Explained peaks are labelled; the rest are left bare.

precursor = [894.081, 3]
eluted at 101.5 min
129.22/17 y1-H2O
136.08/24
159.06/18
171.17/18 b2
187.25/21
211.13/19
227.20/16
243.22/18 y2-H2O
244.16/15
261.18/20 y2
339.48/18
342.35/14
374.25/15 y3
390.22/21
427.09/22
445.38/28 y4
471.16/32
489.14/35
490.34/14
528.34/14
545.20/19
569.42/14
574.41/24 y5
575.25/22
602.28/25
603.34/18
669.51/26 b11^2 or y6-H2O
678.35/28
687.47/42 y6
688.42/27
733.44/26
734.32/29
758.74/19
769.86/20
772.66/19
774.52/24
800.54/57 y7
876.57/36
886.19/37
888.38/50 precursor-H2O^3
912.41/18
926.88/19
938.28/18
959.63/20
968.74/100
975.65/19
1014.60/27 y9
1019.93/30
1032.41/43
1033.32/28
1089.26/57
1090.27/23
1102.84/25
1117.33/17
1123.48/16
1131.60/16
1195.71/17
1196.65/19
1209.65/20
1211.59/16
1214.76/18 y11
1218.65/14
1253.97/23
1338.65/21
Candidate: AVC[Carbamidomethyl]C[Carbamidomethyl]MHMGNFEEAETLLLEALNK (90%)
Modified residues: carbamidomethylation on C3 and carbamidomethylation on C4; Theoretical neutral mass: 2679.2165 Da; Intensity explained: 23%; Protein: Coatomer subunit epsilon-1 (At1g30630, Q9SA78); Protein positions: 213-235; Protein's organism: Arabidopsis thaliana; Measured neutral mass: 2679.221 Da

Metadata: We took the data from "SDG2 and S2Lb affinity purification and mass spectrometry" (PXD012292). Sample: Arabidopsis thaliana. Experimental condition: material: seedlings; time: 10 days old. The protease here was trypsin. Instrument = Orbitrap Fusion. Low-resolution MS/MS; allow 0.5 m/z on fragment masses.